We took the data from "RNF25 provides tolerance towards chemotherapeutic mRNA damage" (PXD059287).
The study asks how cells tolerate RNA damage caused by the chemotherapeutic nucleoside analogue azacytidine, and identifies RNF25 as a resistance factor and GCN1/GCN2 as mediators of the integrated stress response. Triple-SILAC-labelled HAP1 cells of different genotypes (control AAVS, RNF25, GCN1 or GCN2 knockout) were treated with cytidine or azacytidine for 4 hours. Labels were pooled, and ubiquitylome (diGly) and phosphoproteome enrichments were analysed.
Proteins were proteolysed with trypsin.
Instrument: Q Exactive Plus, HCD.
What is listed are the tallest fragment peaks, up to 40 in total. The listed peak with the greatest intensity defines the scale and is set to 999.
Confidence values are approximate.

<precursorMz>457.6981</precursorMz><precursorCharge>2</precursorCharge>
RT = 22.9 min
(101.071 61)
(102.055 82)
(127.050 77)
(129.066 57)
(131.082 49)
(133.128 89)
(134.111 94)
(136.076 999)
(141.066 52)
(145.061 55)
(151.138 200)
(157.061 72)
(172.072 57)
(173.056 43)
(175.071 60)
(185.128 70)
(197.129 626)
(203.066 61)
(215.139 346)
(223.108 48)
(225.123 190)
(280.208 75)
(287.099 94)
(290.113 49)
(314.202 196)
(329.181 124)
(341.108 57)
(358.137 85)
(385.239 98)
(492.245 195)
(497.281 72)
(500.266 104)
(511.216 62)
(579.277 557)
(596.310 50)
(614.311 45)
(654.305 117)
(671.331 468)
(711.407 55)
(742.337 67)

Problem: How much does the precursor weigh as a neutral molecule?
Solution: The value is 913.382 Da, the product of (m/z − 1.00728) and 2.

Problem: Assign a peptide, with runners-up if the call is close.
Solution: DGYSYGSR[Label:13C(6)15N(4)] [near certain]

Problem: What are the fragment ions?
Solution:
| m/z | ion |
|---|---|
| 185.13 | y1 |
| 329.18 | y3 |
| 492.25 | y4 |
| 579.28 | y5 |
| 742.34 | y6 |
| 173.06 | b2 |
| 145.06 | a2 |
| 136.08 | imm. Y |

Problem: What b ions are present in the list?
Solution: b2.

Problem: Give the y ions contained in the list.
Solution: y1, y3, y4, y5 and y6.

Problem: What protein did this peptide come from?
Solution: Serine/arginine-rich splicing factor 6 (SRSF6, Q13247), residues 78 to 85.

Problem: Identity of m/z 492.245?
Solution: The ion y4 gives the peak at m/z 492.245; it corresponds to the last 4 residues (YGSR), charge 1+.